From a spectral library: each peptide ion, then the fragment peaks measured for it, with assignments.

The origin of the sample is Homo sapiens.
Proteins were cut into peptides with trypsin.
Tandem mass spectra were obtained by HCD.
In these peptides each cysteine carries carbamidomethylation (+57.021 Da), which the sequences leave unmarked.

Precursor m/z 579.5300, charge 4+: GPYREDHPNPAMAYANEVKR
110.071  10% <Imm-H>,
120.081  10%,
129.102  40%,
136.076  87% <Imm-Y>,
147.113  11%,
167.055  11%,
169.097  8%,
175.119  38% <y1>,
185.164  8%,
199.181  10%,
203.414  8%,
210.110  14%,
212.102  24%,
226.118  10%,
229.629  8%,
235.246  9%,
255.999  10%,
260.591  9%,
273.027  13%,
276.095  9%,
284.009  40%,
294.952  21%,
299.061  18%,
313.024  24%,
355.070  21%,
357.067  19%,
359.207  10%,
393.188  16%,
398.865  13%,
402.284  20% <y3>,
408.193  71%,
437.715  22%,
440.545  36%,
454.975  22%,
463.974  16%,
464.229  16%,
464.955  37%,
465.252  13%,
506.239  48%,
507.909  13%,
531.323  13% <y4>,
533.738  24% <b9^2>,
534.241  54% <internal-PAMAY>,
544.723  11%,
571.311  23%,
577.291  14%,
582.273  19% <b10^2>,
611.792  22%,
617.781  60% <b11^2>,
625.321  52% <y11^2>,
628.344  13% <y5-NH3>,
645.366  42% <y5>,
683.302  64% <b12^2>,
716.408  15% <y6>,
718.317  22% <b6>,
718.819  71% <b13^2>,
719.325  100% <b13^2 iso1>,
773.366  18%,
800.356  22% <b14^2>,
855.377  52% <b7>,
879.440  14%,
950.514  14% <y8>,
1665.163  13%,
1821.791  16%
Certainty: 99%

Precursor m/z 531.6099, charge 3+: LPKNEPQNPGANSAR
111.689  1%,
115.087  2%,
119.951  1%,
120.493  1%,
121.154  1%,
127.087  1%,
129.103  2%,
135.483  1%,
175.120  3% <y1>,
189.931  2%,
190.963  2%,
211.145  2% <b2>,
219.906  2%,
226.119  9% <internal-PQ>,
226.155  2% <internal-PK>,
253.140  4%,
308.974  5%,
336.675  53% <y7^2>,
348.702  3%,
357.599  2%,
373.678  3%,
376.670  3%,
395.708  4% <b7-NH3^2>,
396.194  3%,
404.701  3%,
409.148  3%,
430.219  2%,
444.219  4%,
447.232  9% <y4>,
450.834  5%,
452.730  4% <b8-NH3^2>,
454.974  3%,
468.849  4%,
469.242  3% <internal-PKNE>,
518.268  14% <y5>,
522.239  2%,
575.292  43% <y6>,
582.328  10% <b5>,
655.310  3% <y7-NH3>,
672.343  100% <y7>,
679.364  3%,
691.847  3% <y13^2>,
740.372  10% <y14^2>,
748.980  2%,
786.387  18% <y8>,
807.433  13% <b7>,
808.407  10%,
921.471  7% <b8>,
926.439  3%,
1011.496  3% <y10>,
1360.341  4%,
1390.758  3%,
1470.067  3%
Certainty: 99%